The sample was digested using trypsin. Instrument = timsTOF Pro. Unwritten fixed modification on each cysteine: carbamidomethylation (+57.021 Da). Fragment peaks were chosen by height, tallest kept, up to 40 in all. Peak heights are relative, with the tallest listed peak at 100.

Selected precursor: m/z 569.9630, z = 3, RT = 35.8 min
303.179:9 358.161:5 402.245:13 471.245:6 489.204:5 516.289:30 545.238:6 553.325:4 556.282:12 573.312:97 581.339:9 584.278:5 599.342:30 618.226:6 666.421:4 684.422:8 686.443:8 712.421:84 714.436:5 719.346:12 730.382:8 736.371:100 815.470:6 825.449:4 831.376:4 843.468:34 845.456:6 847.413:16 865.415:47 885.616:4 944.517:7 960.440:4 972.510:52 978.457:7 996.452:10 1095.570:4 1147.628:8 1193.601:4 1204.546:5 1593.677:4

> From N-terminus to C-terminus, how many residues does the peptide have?
A total of 14 residues.

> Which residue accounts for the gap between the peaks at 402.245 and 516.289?
The two peaks differ by 114.044; this matches asparagine (N), residue mass 114.043.

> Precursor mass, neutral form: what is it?
The m/z less the proton mass (1.00728), all multiplied by 3, is 1706.867 Da.

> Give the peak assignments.
303.179 y2 +QR, 402.245 y3 +V, 516.289 y4 +N, 573.312 y5 +G, 736.371 y6 +Y, 865.415 y7 +E, 996.452 y8 +M, 599.342 b5, 712.421 b6 +I, 843.468 b7 +M, 972.510 b8 +E, 556.282 y5-NH3, 719.346 y6-NH3, 847.413 y7-H2O, 978.457 y8-H2O, 581.339 b5-H2O, 825.449 b7-H2O, 815.470 a7, 944.517 a8, 358.161 internal IED, 471.245 internal IIED, 489.204 internal EDIM

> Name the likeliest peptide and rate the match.
- KIIEDIMEYGNVQR - high, 99%

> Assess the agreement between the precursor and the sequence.
The error is +0.6 ppm relative to the theoretical m/z of 569.9627.

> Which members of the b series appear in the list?
b5, b6, b7 and b8.

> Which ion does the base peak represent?
The peak at m/z 736.371 belongs to y6, i.e. the last 6 residues (YGNVQR), charge 1+.

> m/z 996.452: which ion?
m/z 996.452 is y8: the last 8 residues (MEYGNVQR), charge 1+.